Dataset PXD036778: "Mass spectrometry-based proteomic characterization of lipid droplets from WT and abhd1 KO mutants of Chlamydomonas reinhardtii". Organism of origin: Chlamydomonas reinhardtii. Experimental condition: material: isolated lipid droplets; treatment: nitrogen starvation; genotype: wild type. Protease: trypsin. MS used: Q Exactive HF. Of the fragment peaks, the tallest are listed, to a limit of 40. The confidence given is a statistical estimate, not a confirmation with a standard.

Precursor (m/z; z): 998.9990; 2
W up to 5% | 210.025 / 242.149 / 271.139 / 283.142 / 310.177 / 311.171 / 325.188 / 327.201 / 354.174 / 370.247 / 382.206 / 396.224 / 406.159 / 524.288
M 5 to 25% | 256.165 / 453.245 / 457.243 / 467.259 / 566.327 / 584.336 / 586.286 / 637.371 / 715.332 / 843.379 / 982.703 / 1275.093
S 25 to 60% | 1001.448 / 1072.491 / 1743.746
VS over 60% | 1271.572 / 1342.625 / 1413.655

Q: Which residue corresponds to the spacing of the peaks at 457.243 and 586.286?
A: The interval measures 129.043 and matches glutamate (E), residue mass 129.043.

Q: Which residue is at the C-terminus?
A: K, that is, lysine.

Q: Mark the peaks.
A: 242.149 (int LAG) | 256.165 (b3) | 271.139 (int AAGA) | 310.177 (y2) | 327.201 (b4) | 406.159 (int EEF) | 457.243 (y3) | 467.259 (b6-H2O) | 566.327 (b7-H2O) | 584.336 (b7) | 586.286 (y4) | 637.371 (b8-H2O) | 715.332 (y5) | 843.379 (y7) | 1001.448 (y9) | 1072.491 (y10) | 1271.572 (y13) | 1342.625 (y14) | 1413.655 (y15)

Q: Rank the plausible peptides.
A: AALAGTVAAGAAASAGAEEFYK, probability 0.99

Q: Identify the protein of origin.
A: Uncharacterized protein (CHLRE_04g223300v5, A8IT08), residues 164 to 185; number of other genes with the same peptide: 2.